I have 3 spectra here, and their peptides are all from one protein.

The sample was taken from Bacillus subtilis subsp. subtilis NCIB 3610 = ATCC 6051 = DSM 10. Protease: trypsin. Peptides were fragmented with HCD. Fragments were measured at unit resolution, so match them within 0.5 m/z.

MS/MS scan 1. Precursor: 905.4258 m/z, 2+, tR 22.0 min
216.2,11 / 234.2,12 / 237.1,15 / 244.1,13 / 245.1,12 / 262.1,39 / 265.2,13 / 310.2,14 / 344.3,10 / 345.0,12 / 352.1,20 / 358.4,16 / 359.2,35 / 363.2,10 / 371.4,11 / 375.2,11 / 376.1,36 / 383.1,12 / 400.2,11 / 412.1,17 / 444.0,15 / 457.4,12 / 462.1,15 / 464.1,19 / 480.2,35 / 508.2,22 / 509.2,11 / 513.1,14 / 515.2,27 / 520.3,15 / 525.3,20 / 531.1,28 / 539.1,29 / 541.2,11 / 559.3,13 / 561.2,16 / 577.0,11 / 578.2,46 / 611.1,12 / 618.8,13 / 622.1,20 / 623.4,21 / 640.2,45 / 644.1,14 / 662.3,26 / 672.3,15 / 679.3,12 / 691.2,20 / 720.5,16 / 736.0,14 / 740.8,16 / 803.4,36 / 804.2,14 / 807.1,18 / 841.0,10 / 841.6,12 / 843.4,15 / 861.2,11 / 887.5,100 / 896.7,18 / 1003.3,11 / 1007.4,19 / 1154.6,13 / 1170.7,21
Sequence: VVDGHNNATVYTYNDK - 99%
Labelled peaks: 262.1: y2, 376.1: y3, 539.1: y4, 640.2: y5, 803.4: y6, 1003.3: y8, 720.5: y12^2+, 508.2: b5, 807.1: b8, 1007.4: b10, 1170.7: b11, 244.1: y2-H2O, 480.2: a5, 622.1: b6 or y5-H2O, 896.7: prec-H2O^2+, 804.2: y6 M+1

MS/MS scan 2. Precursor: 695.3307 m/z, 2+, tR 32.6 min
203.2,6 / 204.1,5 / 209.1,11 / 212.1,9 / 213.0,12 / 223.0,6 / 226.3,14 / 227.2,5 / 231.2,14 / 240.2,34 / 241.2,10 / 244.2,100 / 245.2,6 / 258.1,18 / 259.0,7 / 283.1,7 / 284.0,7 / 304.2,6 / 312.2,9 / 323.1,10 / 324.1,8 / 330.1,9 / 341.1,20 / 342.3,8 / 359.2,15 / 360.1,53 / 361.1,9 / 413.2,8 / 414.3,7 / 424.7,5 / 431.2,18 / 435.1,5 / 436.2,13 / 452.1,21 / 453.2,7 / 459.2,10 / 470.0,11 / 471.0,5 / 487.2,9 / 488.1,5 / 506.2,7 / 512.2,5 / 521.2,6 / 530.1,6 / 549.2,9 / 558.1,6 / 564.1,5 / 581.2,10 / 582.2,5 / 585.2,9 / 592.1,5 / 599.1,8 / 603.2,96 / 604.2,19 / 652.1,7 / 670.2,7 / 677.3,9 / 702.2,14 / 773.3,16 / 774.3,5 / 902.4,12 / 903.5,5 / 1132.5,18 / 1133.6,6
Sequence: EQTEEAVPFDPK - 99%
Labelled peaks: 244.2: y2, 506.2: y4, 603.2: y5, 702.2: y6, 773.3: y7, 902.4: y8, 452.1: y8^2+, 1132.5: y10, 258.1: b2, 226.3: y2-H2O, 585.2: y5-H2O, 240.2: b2-H2O, 470.0: b4-H2O, 599.1: b5-H2O, 670.2: b6-H2O, 341.1: b3-H2O or y3-H2O, 359.2: y3 or b3, 471.0: b4-H2O M+1, 604.2: y5 M+1, 774.3: y7 M+1, 903.5: y8 M+1, 1133.6: y10 M+1

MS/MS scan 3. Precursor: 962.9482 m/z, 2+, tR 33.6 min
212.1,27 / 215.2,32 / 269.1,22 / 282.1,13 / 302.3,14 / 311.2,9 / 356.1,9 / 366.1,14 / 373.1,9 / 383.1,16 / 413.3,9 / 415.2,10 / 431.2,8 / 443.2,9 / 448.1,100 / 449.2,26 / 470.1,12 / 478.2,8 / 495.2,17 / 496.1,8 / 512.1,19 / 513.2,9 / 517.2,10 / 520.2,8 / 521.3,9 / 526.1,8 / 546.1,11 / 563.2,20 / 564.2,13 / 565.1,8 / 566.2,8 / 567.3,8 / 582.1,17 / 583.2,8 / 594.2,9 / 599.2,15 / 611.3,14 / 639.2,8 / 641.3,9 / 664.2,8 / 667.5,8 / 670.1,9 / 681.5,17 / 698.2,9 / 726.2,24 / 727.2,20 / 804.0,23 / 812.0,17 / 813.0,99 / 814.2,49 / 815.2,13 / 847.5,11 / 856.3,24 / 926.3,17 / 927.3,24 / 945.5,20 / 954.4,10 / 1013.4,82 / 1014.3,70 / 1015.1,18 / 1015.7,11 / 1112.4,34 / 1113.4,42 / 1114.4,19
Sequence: TISPNGNEVSLSYDGTDR - 99%
Labelled peaks: 448.1: y4, 563.2: y5, 726.2: y6, 926.3: y8, 1013.4: y9, 1112.4: y10, 215.2: b2, 513.2: b5, 373.1: y3-H2O, 546.1: y5-NH3, 495.2: b5-H2O, 449.2: y4 M+1

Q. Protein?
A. tRNA nuclease WapA (wapA, Q07833).